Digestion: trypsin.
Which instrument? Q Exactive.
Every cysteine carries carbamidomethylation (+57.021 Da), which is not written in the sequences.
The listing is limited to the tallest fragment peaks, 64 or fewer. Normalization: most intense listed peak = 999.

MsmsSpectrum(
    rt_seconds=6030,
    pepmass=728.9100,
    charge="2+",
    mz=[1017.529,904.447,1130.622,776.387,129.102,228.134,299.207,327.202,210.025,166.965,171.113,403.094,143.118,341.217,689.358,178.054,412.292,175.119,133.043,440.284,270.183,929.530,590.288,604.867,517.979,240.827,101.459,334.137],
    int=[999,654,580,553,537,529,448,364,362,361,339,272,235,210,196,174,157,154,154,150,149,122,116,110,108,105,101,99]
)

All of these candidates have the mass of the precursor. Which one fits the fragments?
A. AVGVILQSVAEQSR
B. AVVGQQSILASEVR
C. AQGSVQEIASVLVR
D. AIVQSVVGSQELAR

A, i.e. AVGVILQSVAEQSR.

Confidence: 0.99
Assigned peaks: a2 = 143.12, b2 = 171.11, y1 = 175.12, b3 = 228.13, int. GVI = 270.18, a4 = 299.21, b4 = 327.20, a5 = 412.29, b5 = 440.28, y5 = 590.29, y6 = 689.36, y7 = 776.39, y8 = 904.45, y9 = 1017.53, y10 = 1130.62